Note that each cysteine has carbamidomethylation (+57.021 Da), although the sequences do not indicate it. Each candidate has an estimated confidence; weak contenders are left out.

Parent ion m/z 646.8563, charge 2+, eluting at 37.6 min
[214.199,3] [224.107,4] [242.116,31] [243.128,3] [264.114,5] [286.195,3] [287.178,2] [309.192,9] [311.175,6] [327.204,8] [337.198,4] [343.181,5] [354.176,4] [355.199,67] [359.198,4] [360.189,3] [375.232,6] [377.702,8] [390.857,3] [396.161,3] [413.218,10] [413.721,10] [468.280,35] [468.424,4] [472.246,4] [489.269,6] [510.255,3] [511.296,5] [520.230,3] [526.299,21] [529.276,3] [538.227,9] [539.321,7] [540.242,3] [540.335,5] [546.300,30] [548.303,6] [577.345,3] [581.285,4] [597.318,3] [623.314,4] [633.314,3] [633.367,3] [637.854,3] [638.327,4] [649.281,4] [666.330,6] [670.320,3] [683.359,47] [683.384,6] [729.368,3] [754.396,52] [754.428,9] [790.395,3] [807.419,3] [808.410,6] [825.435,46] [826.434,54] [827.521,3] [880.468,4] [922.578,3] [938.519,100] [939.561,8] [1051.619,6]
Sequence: (fo)-NVIIAAHGNSLR
How sure: very likely, 85%
PTMs: formylation on the N-terminus
Formula: C55H93N19O17
Theoretical neutral mass: 1291.6997 Da
Mass error: -1.3 ppm
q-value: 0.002
Observed mass: 1291.698 Da
Residues whose order the peaks leave open: N1-V2, G8-N9, S10-R12
What each peak is:
* 224.107 = b2-H2O
* 242.116 = b2
* 327.204 = a3
* 355.199 = b3
* 375.232 = y3
* 377.702 = y7++
* 396.161 = internal-HGNS
* 413.218 = y8++
* 413.721 = y8++ iso1
* 468.280 = b4
* 472.246 = y4-NH3
* 526.299 = y10++
* 529.276 = y5-NH3
* 539.321 = b5
* 546.300 = y5
* 637.854 = p-H2O++
* 666.330 = y6-NH3
* 683.359 = y6
* 754.396 = y7
* 807.419 = y8-H2O
* 808.410 = y8-NH3
* 825.435 = y8
* 938.519 = y9

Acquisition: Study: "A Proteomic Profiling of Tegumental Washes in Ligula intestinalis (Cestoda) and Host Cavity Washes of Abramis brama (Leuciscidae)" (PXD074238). The study characterises the host–parasite interface between Ligula intestinalis plerocercoids and their fish host, the common bream. Proteomes of tegumental washes from the parasite surface and of body cavity washes from infected and uninfected bream were compared, with each sample run in duplicate. Sample details: extract: PBS wash with protease inhibitors. Proteolysis was carried out with trypsin. Spectra from timsTOF Pro.